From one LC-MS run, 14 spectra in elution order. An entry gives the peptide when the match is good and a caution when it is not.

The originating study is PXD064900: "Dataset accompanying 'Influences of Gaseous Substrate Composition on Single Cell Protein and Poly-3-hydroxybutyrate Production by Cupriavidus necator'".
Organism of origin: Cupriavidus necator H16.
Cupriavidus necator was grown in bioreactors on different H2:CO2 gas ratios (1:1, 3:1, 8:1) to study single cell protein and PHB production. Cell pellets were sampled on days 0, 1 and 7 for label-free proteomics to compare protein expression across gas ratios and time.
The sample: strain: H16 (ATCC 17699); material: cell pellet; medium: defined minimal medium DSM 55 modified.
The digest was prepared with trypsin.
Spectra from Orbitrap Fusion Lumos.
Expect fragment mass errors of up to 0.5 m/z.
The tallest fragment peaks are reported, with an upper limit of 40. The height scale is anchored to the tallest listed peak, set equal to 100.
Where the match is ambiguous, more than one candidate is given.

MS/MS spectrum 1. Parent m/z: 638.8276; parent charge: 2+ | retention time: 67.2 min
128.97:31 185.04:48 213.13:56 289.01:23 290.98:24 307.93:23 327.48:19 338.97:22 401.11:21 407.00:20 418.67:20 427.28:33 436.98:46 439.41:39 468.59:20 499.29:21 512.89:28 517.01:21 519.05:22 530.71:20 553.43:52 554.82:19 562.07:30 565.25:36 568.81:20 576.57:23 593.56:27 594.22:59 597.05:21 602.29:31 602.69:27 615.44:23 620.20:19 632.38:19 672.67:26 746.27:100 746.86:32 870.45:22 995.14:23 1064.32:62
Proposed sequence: VIGGGM(+15.99)PAAAFGGR 0.90
Elemental formula: C55H89N17O16S; Bonds covered: 3 of 13
Matched peaks:
128.97 31 unassigned
185.04 48 a2
213.13 56 b2
289.01 23 y3
290.98 24 unassigned
307.93 23 unassigned
327.48 19 unassigned
338.97 22 unassigned
401.11 21 unassigned
407.00 20 unassigned
418.67 20 unassigned
427.28 33 unassigned
436.98 46 unassigned
439.41 39 unassigned
468.59 20 unassigned
499.29 21 unassigned
512.89 28 unassigned
517.01 21 unassigned
519.05 22 unassigned
530.71 20 unassigned
553.43 52 unassigned
554.82 19 unassigned
562.07 30 unassigned
565.25 36 unassigned
568.81 20 unassigned
576.57 23 unassigned
593.56 27 unassigned
594.22 59 unassigned
597.05 21 unassigned
602.29 31 unassigned
602.69 27 unassigned
615.44 23 unassigned
620.20 19 unassigned
632.38 19 unassigned
672.67 26 unassigned
746.27 100 y8
746.86 32 unassigned
870.45 22 unassigned
995.14 23 unassigned
1064.32 62 y12

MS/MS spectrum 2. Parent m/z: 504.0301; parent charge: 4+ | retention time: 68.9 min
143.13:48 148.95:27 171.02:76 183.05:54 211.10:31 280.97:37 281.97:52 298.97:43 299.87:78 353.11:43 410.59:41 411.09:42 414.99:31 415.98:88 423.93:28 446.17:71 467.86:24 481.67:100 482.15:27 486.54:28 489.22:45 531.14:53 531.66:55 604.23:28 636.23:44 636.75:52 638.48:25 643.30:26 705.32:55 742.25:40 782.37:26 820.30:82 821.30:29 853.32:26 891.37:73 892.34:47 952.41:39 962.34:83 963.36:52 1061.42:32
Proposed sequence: VANESKIPLVAADTDSVKR 0.99
Elemental formula: C86H149N25O30; Bonds covered: 9 of 18
Matched peaks:
143.13 48 unassigned
148.95 27 unassigned
171.02 76 b2
183.05 54 unassigned
211.10 31 unassigned
280.97 37 unassigned
281.97 52 unassigned
298.97 43 unassigned
299.87 78 unassigned
353.11 43 y6^2+
410.59 41 y7^2+
411.09 42 unassigned
414.99 31 unassigned
415.98 88 unassigned
423.93 28 unassigned
446.17 71 y8^2+
467.86 24 b9-18^2+
481.67 100 y9^2+
482.15 27 unassigned
486.54 28 unassigned
489.22 45 y4
531.14 53 unassigned
531.66 55 y10^2+
604.23 28 y5
636.23 44 unassigned
636.75 52 y12^2+
638.48 25 unassigned
643.30 26 unassigned
705.32 55 y6
742.25 40 b7
782.37 26 unassigned
820.30 82 y7
821.30 29 y7 isotope
853.32 26 unassigned
891.37 73 y8
892.34 47 y8 isotope
952.41 39 b9
962.34 83 y9
963.36 52 y9 isotope
1061.42 32 y10

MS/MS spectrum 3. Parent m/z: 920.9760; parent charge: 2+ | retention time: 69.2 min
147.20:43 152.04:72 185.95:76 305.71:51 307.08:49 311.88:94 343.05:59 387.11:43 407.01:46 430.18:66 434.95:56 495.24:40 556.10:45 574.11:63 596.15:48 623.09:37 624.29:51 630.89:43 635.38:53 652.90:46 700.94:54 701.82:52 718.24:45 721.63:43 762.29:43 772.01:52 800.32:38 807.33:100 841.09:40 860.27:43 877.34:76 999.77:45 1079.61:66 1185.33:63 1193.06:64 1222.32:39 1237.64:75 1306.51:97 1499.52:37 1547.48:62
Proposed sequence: VYSGKINSGDTVYNPVK 0.90
Elemental formula: C82H129N21O27; Bonds covered: 5 of 16
Matched peaks:
147.20 43 y1
152.04 72 unassigned
185.95 76 unassigned
305.71 51 unassigned
307.08 49 unassigned
311.88 94 unassigned
343.05 59 y3
387.11 43 unassigned
407.01 46 b4
430.18 66 unassigned
434.95 56 unassigned
495.24 40 unassigned
556.10 45 unassigned
574.11 63 unassigned
596.15 48 unassigned
623.09 37 unassigned
624.29 51 unassigned
630.89 43 unassigned
635.38 53 unassigned
652.90 46 unassigned
700.94 54 unassigned
701.82 52 unassigned
718.24 45 unassigned
721.63 43 unassigned
762.29 43 b7
772.01 52 unassigned
800.32 38 unassigned
807.33 100 unassigned
841.09 40 unassigned
860.27 43 unassigned
877.34 76 unassigned
999.77 45 unassigned
1079.61 66 y10
1185.33 63 unassigned
1193.06 64 unassigned
1222.32 39 unassigned
1237.64 75 unassigned
1306.51 97 y12
1499.52 37 unassigned
1547.48 62 unassigned

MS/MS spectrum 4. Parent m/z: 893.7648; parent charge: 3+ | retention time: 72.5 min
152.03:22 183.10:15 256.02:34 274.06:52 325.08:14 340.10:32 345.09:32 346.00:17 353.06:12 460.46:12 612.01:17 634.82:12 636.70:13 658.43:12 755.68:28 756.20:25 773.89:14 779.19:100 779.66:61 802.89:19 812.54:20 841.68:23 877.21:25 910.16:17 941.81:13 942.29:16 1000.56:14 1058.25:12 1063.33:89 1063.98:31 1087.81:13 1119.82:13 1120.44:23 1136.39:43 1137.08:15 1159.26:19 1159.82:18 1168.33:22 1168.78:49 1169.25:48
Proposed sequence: GTDAPIENEAGNGLKNDRYTVAM(+15.99)AR 0.90
Elemental formula: C110H179N35O41S; Bonds covered: 8 of 24
Matched peaks:
152.03 22 unassigned
183.10 15 unassigned
256.02 34 b3-18
274.06 52 b3
325.08 14 unassigned
340.10 32 unassigned
345.09 32 b4
346.00 17 unassigned
353.06 12 unassigned
460.46 12 unassigned
612.01 17 unassigned
634.82 12 unassigned
636.70 13 unassigned
658.43 12 unassigned
755.68 28 y13^2+
756.20 25 unassigned
773.89 14 unassigned
779.19 100 y21^3+
779.66 61 unassigned
802.89 19 y22^3+
812.54 20 unassigned
841.68 23 y15^2+
877.21 25 y16^2+
910.16 17 unassigned
941.81 13 y17^2+
942.29 16 unassigned
1000.56 14 unassigned
1058.25 12 unassigned
1063.33 89 y19^2+
1063.98 31 unassigned
1087.81 13 unassigned
1119.82 13 y20^2+
1120.44 23 unassigned
1136.39 43 unassigned
1137.08 15 unassigned
1159.26 19 y21-18^2+
1159.82 18 unassigned
1168.33 22 y21^2+
1168.78 49 unassigned
1169.25 48 b12

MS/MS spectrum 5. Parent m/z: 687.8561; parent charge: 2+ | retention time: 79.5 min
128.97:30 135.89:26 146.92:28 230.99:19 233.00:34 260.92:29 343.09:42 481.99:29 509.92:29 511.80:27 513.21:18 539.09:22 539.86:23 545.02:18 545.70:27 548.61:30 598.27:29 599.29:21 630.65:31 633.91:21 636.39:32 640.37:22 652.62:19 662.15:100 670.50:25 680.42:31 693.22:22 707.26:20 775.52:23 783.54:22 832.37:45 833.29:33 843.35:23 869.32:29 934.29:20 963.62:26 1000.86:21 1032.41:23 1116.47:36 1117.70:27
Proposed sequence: LNDVTGLPM(+15.99)VSGR 0.90
Elemental formula: C57H99N17O20S; Bonds covered: 4 of 12
Matched peaks:
128.97 30 unassigned
135.89 26 unassigned
146.92 28 unassigned
230.99 19 unassigned
233.00 34 unassigned
260.92 29 unassigned
343.09 42 b3
481.99 29 unassigned
509.92 29 unassigned
511.80 27 unassigned
513.21 18 unassigned
539.09 22 unassigned
539.86 23 unassigned
545.02 18 unassigned
545.70 27 unassigned
548.61 30 unassigned
598.27 29 unassigned
599.29 21 unassigned
630.65 31 unassigned
633.91 21 unassigned
636.39 32 unassigned
640.37 22 unassigned
652.62 19 unassigned
662.15 100 y6
670.50 25 unassigned
680.42 31 unassigned
693.22 22 unassigned
707.26 20 unassigned
775.52 23 y7
783.54 22 unassigned
832.37 45 y8
833.29 33 unassigned
843.35 23 unassigned
869.32 29 unassigned
934.29 20 unassigned
963.62 26 unassigned
1000.86 21 unassigned
1032.41 23 y10
1116.47 36 unassigned
1117.70 27 unassigned

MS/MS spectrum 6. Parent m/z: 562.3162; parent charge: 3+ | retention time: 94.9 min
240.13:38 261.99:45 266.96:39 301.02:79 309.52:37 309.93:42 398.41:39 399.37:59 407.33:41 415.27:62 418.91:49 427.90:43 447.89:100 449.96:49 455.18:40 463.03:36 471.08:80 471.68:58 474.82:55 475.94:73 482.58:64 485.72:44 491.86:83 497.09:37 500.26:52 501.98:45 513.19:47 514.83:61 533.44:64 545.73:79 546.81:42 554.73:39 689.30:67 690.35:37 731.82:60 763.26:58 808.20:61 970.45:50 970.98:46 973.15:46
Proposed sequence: LAARALLEEVQSTGAR 0.60
Matched peaks:
240.13 38 unassigned
261.99 45 unassigned
266.96 39 unassigned
301.02 79 unassigned
309.52 37 unassigned
309.93 42 unassigned
398.41 39 unassigned
399.37 59 unassigned
407.33 41 unassigned
415.27 62 unassigned
418.91 49 unassigned
427.90 43 unassigned
447.89 100 unassigned
449.96 49 unassigned
455.18 40 unassigned
463.03 36 unassigned
471.08 80 unassigned
471.68 58 unassigned
474.82 55 unassigned
475.94 73 unassigned
482.58 64 unassigned
485.72 44 unassigned
491.86 83 unassigned
497.09 37 unassigned
500.26 52 unassigned
501.98 45 unassigned
513.19 47 unassigned
514.83 61 unassigned
533.44 64 unassigned
545.73 79 y10^2+
546.81 42 unassigned
554.73 39 unassigned
689.30 67 unassigned
690.35 37 unassigned
731.82 60 unassigned
763.26 58 unassigned
808.20 61 unassigned
970.45 50 unassigned
970.98 46 unassigned
973.15 46 unassigned

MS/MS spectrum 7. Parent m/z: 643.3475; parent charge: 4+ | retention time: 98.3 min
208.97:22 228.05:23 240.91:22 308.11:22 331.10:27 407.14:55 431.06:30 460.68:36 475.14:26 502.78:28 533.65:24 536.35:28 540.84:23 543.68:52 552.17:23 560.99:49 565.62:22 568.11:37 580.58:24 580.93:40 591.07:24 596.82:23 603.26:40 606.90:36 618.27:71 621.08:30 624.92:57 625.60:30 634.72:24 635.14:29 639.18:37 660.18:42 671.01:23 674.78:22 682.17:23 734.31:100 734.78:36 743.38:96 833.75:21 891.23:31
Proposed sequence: AHVVPVGEDQAPLIEQTNEIVRR 0.90
Elemental formula: C111H184N34O36; Bonds covered: 8 of 22
Matched peaks:
208.97 22 b2
228.05 23 unassigned
240.91 22 unassigned
308.11 22 b3
331.10 27 y2
407.14 55 b4
431.06 30 unassigned
460.68 36 unassigned
475.14 26 unassigned
502.78 28 unassigned
533.65 24 unassigned
536.35 28 unassigned
540.84 23 unassigned
543.68 52 unassigned
552.17 23 b11^2+
560.99 49 unassigned
565.62 22 unassigned
568.11 37 unassigned
580.58 24 unassigned
580.93 40 unassigned
591.07 24 unassigned
596.82 23 unassigned
603.26 40 b6
606.90 36 unassigned
618.27 71 unassigned
621.08 30 unassigned
624.92 57 unassigned
625.60 30 unassigned
634.72 24 unassigned
635.14 29 unassigned
639.18 37 unassigned
660.18 42 b7
671.01 23 unassigned
674.78 22 unassigned
682.17 23 unassigned
734.31 100 y12^2+
734.78 36 unassigned
743.38 96 unassigned
833.75 21 unassigned
891.23 31 y15^2+

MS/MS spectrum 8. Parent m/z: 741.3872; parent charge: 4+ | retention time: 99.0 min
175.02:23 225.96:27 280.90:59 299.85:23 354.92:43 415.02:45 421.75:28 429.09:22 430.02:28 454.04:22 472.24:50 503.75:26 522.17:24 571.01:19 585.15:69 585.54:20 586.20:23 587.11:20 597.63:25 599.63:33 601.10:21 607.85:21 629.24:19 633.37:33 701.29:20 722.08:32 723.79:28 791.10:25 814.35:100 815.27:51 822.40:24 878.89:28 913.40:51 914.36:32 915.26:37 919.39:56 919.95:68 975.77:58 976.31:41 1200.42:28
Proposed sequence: SGATPKDDSAAQAGKPNALGLVVNDLPEAR 0.90
Elemental formula: C125H208N38O45; Bonds covered: 9 of 29
Matched peaks:
175.02 23 y1
225.96 27 unassigned
280.90 59 unassigned
299.85 23 unassigned
354.92 43 unassigned
415.02 45 unassigned
421.75 28 unassigned
429.09 22 unassigned
430.02 28 b9^2+
454.04 22 unassigned
472.24 50 y4
503.75 26 unassigned
522.17 24 unassigned
571.01 19 unassigned
585.15 69 y5
585.54 20 unassigned
586.20 23 unassigned
587.11 20 unassigned
597.63 25 unassigned
599.63 33 unassigned
601.10 21 b13^2+
607.85 21 unassigned
629.24 19 b14^2+ or a7
633.37 33 unassigned
701.29 20 unassigned
722.08 32 unassigned
723.79 28 unassigned
791.10 25 unassigned
814.35 100 y7
815.27 51 y7 isotope
822.40 24 unassigned
878.89 28 unassigned
913.40 51 y8
914.36 32 y8 isotope
915.26 37 unassigned
919.39 56 unassigned
919.95 68 b20^2+
975.77 58 b21^2+
976.31 41 unassigned
1200.42 28 b13

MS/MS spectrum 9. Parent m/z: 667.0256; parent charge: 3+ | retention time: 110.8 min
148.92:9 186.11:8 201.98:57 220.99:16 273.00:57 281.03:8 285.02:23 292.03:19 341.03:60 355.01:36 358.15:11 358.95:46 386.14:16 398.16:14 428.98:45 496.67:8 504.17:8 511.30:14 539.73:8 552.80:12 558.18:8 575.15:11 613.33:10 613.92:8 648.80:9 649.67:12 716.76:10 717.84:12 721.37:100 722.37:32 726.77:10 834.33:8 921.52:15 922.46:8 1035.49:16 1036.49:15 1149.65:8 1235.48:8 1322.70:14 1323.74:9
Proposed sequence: SNALYQSSINSLPLLGHGK 0.99
Elemental formula: C88H143N25O28; Bonds covered: 12 of 18
Matched peaks:
148.92 9 unassigned
186.11 8 y2-18
201.98 57 b2
220.99 16 unassigned
273.00 57 b3
281.03 8 unassigned
285.02 23 unassigned
292.03 19 unassigned
341.03 60 y3
355.01 36 unassigned
358.15 11 a4
358.95 46 unassigned
386.14 16 b4
398.16 14 y4
428.98 45 unassigned
496.67 8 unassigned
504.17 8 unassigned
511.30 14 y5
539.73 8 b10^2+
552.80 12 unassigned
558.18 8 unassigned
575.15 11 y11^2+
613.33 10 unassigned
613.92 8 unassigned
648.80 9 unassigned
649.67 12 unassigned
716.76 10 y14-18^2+
717.84 12 unassigned
721.37 100 y7
722.37 32 y7 isotope
726.77 10 unassigned
834.33 8 unassigned
921.52 15 y9
922.46 8 y9 isotope
1035.49 16 y10
1036.49 15 unassigned
1149.65 8 unassigned
1235.48 8 y12
1322.70 14 y13
1323.74 9 y13 isotope

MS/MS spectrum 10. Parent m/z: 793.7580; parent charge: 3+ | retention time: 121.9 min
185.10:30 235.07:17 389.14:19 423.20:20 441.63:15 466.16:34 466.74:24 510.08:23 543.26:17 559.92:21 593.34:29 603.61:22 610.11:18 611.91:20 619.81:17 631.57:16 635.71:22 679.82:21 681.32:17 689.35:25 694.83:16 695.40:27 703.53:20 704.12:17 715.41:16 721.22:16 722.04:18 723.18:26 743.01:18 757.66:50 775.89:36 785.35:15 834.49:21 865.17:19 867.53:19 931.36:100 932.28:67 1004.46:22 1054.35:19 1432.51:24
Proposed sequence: IAAPEAGIAALGTQLAPGPAVSKEM(+15.99) 0.90
Elemental formula: C104H175N27O34S; Bonds covered: 10 of 24
Matched peaks:
185.10 30 b2
235.07 17 unassigned
389.14 19 y7^2+
423.20 20 y3
441.63 15 unassigned
466.16 34 y9^2+
466.74 24 unassigned
510.08 23 y4
543.26 17 unassigned
559.92 21 b13-18^2+
593.34 29 unassigned
603.61 22 unassigned
610.11 18 b7
611.91 20 unassigned
619.81 17 unassigned
631.57 16 unassigned
635.71 22 unassigned
679.82 21 unassigned
681.32 17 unassigned
689.35 25 b15^2+
694.83 16 unassigned
695.40 27 a8
703.53 20 unassigned
704.12 17 unassigned
715.41 16 unassigned
721.22 16 unassigned
722.04 18 unassigned
723.18 26 b8
743.01 18 unassigned
757.66 50 y15^2+
775.89 36 unassigned
785.35 15 unassigned
834.49 21 y8
865.17 19 b10
867.53 19 unassigned
931.36 100 y9
932.28 67 y9 isotope
1004.46 22 unassigned
1054.35 19 unassigned
1432.51 24 unassigned

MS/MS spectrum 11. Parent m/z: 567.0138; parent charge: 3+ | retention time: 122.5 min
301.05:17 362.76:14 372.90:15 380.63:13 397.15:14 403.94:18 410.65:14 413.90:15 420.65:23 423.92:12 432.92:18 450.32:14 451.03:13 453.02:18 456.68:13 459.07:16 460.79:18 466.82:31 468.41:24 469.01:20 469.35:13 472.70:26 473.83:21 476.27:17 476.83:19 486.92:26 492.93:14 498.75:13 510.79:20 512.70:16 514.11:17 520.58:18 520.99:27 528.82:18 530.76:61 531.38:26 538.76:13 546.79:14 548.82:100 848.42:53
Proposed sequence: LATAAPAAAIPALVPVPR 0.60
Matched peaks:
301.05 17 unassigned
362.76 14 unassigned
372.90 15 unassigned
380.63 13 unassigned
397.15 14 unassigned
403.94 18 unassigned
410.65 14 unassigned
413.90 15 unassigned
420.65 23 unassigned
423.92 12 unassigned
432.92 18 unassigned
450.32 14 y4-18
451.03 13 unassigned
453.02 18 unassigned
456.68 13 unassigned
459.07 16 unassigned
460.79 18 unassigned
466.82 31 unassigned
468.41 24 y4
469.01 20 unassigned
469.35 13 unassigned
472.70 26 unassigned
473.83 21 unassigned
476.27 17 unassigned
476.83 19 unassigned
486.92 26 unassigned
492.93 14 unassigned
498.75 13 unassigned
510.79 20 unassigned
512.70 16 unassigned
514.11 17 unassigned
520.58 18 unassigned
520.99 27 unassigned
528.82 18 unassigned
530.76 61 unassigned
531.38 26 unassigned
538.76 13 unassigned
546.79 14 unassigned
548.82 100 unassigned
848.42 53 y8

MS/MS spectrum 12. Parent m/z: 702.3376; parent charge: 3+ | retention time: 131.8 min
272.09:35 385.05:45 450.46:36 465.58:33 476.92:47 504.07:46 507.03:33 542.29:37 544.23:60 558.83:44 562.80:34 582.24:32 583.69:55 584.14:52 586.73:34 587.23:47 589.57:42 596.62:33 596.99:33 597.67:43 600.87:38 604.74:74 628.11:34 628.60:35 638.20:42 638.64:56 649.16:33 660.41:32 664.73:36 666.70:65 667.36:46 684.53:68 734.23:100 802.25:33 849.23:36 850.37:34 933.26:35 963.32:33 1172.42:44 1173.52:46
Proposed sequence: M(+15.99)DQAANATNPLLDFSDLPR 0.90
Elemental formula: C89H141N25O32S; Bonds covered: 6 of 18
Matched peaks:
272.09 35 y2
385.05 45 y3
450.46 36 unassigned
465.58 33 unassigned
476.92 47 unassigned
504.07 46 unassigned
507.03 33 unassigned
542.29 37 unassigned
544.23 60 unassigned
558.83 44 unassigned
562.80 34 unassigned
582.24 32 unassigned
583.69 55 unassigned
584.14 52 unassigned
586.73 34 y10^2+
587.23 47 y5
589.57 42 unassigned
596.62 33 unassigned
596.99 33 unassigned
597.67 43 unassigned
600.87 38 unassigned
604.74 74 unassigned
628.11 34 unassigned
628.60 35 b12^2+
638.20 42 unassigned
638.64 56 unassigned
649.16 33 unassigned
660.41 32 unassigned
664.73 36 unassigned
666.70 65 unassigned
667.36 46 unassigned
684.53 68 unassigned
734.23 100 y6
802.25 33 unassigned
849.23 36 y7
850.37 34 unassigned
933.26 35 b9
963.32 33 unassigned
1172.42 44 y10
1173.52 46 unassigned

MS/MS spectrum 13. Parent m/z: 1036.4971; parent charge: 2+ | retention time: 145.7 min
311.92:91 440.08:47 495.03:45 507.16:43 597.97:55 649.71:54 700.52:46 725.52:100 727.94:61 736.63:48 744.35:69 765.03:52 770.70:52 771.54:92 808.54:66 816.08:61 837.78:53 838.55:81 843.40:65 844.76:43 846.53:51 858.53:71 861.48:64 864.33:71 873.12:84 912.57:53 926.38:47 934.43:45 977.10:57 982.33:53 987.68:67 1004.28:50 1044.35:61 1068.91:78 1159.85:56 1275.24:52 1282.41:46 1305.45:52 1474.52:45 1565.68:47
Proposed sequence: (-17.03)-QAADAGTAVLM(+15.99)ATHDLFNAR 0.60
Matched peaks:
311.92 91 unassigned
440.08 47 b5
495.03 45 unassigned
507.16 43 y4
597.97 55 unassigned
649.71 54 unassigned
700.52 46 unassigned
725.52 100 unassigned
727.94 61 unassigned
736.63 48 unassigned
744.35 69 unassigned
765.03 52 unassigned
770.70 52 unassigned
771.54 92 unassigned
808.54 66 unassigned
816.08 61 unassigned
837.78 53 unassigned
838.55 81 unassigned
843.40 65 unassigned
844.76 43 unassigned
846.53 51 unassigned
858.53 71 unassigned
861.48 64 unassigned
864.33 71 unassigned
873.12 84 unassigned
912.57 53 unassigned
926.38 47 unassigned
934.43 45 unassigned
977.10 57 unassigned
982.33 53 unassigned
987.68 67 unassigned
1004.28 50 unassigned
1044.35 61 y9
1068.91 78 unassigned
1159.85 56 unassigned
1275.24 52 unassigned
1282.41 46 unassigned
1305.45 52 unassigned
1474.52 45 y13
1565.68 47 b16

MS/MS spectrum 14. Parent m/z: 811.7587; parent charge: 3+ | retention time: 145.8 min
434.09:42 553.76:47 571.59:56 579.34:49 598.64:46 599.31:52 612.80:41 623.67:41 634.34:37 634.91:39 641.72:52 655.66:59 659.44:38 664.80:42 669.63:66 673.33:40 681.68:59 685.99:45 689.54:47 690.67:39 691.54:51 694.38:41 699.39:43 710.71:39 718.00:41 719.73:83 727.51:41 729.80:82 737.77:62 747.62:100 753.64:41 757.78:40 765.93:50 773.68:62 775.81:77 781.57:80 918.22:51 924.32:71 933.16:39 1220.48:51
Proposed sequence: TPMAAFQGEFASVTAPQLGAVAIR 0.90
Elemental formula: C109H173N29O32S; Bonds covered: 5 of 23
Matched peaks:
434.09 42 unassigned
553.76 47 unassigned
571.59 56 unassigned
579.34 49 unassigned
598.64 46 y12^2+
599.31 52 unassigned
612.80 41 unassigned
623.67 41 unassigned
634.34 37 unassigned
634.91 39 unassigned
641.72 52 y13^2+
655.66 59 unassigned
659.44 38 unassigned
664.80 42 unassigned
669.63 66 b13^2+
673.33 40 unassigned
681.68 59 unassigned
685.99 45 unassigned
689.54 47 unassigned
690.67 39 unassigned
691.54 51 unassigned
694.38 41 unassigned
699.39 43 y7
710.71 39 unassigned
718.00 41 unassigned
719.73 83 b14^2+
727.51 41 unassigned
729.80 82 unassigned
737.77 62 unassigned
747.62 100 unassigned
753.64 41 unassigned
757.78 40 unassigned
765.93 50 unassigned
773.68 62 unassigned
775.81 77 unassigned
781.57 80 unassigned
918.22 51 unassigned
924.32 71 y9 or b18^2+
933.16 39 unassigned
1220.48 51 unassigned